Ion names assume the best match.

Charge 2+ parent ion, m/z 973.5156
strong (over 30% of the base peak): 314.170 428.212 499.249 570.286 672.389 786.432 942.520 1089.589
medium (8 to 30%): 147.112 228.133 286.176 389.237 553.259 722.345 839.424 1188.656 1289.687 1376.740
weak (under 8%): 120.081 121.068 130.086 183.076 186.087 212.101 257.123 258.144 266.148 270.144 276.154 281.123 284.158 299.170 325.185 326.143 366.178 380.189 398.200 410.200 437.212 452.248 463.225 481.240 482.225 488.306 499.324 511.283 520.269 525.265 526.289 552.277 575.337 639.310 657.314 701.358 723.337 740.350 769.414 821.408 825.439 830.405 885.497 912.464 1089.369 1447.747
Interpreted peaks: 147.11 = y1+ +K | 276.15 = y2+ +E | 389.24 = y3+ +L | 488.31 = y4+ +V | 575.34 = y5+ +S | 672.39 = y6+ +P | 786.43 = y7+ +N | 885.50 = y8+ +V | 942.52 = y9+ +G | 1089.59 = y10+ +F | 1188.66 = y11+ +V | 1376.74 = y13+ +ST | 314.17 = b3+ +[Formyl]-TAL | 428.21 = b4+ +N | 499.25 = b5+ +A | 570.29 = b6+ +A | 657.31 = b7+ +S | 130.09 = y1-NH3+ | 258.14 = y2-H2O+ | 183.08 = b2-H2O+ | 410.20 = b4-H2O+ | 481.24 = b5-H2O+ | 482.23 = b5-NH3+ | 552.28 = b6-H2O+ | 553.26 = b6-NH3+ | 639.31 = b7-H2O+ | 740.35 = b8-H2O+ | 839.42 = b9-H2O+ | 286.18 = a3+ | 186.09 = internal-NA | 212.10 = internal-NP | 228.13 = internal-LN | 257.12 = internal-NAA | 266.15 = internal-PSV-H2O | 284.16 = internal-PSV | 299.17 = internal-ALN | 398.20 = internal-VNPS | 120.08 = imm F
Proposed peptides: {"[Formyl]-TALNAASTVFGVNPSVLEK": 0.90}
Elemental formula: C86H140N22O29 | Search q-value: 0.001 | Protein match: Myosin-2 heavy chain (mhcA, P08799) | Measured neutral mass: 1945.017 Da

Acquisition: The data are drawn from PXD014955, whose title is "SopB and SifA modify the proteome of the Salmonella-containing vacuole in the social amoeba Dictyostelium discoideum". Species in the dataset: Dictyostelium discoideum and Salmonella enterica subsp. enterica serovar Typhimurium str. 14028S. Sample conditions: fraction: gel slice 2. The proteins underwent trypsin digestion. Spectra were acquired by HCD fragmentation; the instrument was Q Exactive.